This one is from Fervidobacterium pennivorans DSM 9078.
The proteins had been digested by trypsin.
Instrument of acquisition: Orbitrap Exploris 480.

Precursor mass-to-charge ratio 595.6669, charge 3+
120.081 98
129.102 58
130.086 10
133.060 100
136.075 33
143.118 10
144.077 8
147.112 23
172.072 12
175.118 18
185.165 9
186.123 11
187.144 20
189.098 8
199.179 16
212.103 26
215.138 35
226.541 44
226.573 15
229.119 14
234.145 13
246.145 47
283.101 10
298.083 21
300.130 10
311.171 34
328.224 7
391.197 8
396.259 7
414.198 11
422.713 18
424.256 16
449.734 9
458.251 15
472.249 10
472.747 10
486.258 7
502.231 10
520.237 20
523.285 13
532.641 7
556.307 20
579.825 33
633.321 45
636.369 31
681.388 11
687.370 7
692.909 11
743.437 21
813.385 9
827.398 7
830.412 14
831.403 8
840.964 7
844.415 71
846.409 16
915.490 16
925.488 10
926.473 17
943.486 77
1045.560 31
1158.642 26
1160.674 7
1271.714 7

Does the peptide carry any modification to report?
No, nothing to report.

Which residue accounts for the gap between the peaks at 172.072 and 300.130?
That is a gap of 128.058, so it matches glutamine (Q) (residue mass 128.059).

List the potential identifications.
* NGQTLIIGGLAREEVSK [99%]

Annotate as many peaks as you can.
129.102  y(1)-H2O
579.825  y(11)++
1045.560  y(10)
636.369  y(12)++
1158.642  y(11)
147.112  y(1)
743.437  y(14)++
523.285  y(10)++
234.145  y(2)
172.072  b(2)
692.909  y(13)++
300.130  b(3)
130.086  y(1)-NH3
283.101  b(3)-NH3
144.077  a(2)
1271.714  y(12)
486.258  y(9)-NH3++

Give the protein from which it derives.
Type II secretory pathway, component PulD (Ferpe_1676, H9UDZ1), residues 1338 to 1354.

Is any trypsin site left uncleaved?
Missed sites: 1, after R12.

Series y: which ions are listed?
y1, y2, y10, y11, y12, y13 and y14.

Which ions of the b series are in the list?
b2 and b3.